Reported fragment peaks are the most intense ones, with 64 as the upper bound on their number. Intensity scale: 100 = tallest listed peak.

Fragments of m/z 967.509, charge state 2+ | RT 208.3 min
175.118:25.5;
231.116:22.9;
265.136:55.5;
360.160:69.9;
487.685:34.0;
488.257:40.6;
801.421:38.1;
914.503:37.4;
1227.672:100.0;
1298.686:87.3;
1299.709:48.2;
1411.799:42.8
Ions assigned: 1227.672 = y12; 1298.686 = y13; 360.160 = b3; 1411.799 = y14; 488.257 = y5; 801.421 = y8; 914.503 = y9; 175.118 = y1; 231.116 = b2
Possible identities:
#1 VMEYLAAEILELAGNAAR (confident)
Explained intensity: 77%
Backbone bonds with an ion: 9 of 17
Neutral mass: 1933.003 Da
Specificity: one end was not made by the enzyme

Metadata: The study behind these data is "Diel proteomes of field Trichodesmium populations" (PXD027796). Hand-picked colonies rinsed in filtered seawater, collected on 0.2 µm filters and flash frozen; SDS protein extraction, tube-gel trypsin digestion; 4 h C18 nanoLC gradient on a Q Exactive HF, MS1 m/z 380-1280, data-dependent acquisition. Conditions of this sample: organism: Trichodesmium; material: colonies of mixed morphology; setting: open ocean surface, subtropical Atlantic; extract: SDS protein extract, tryptic digest. The proteins had been digested by trypsin. The experiment used Q Exactive HF as its mass spectrometer.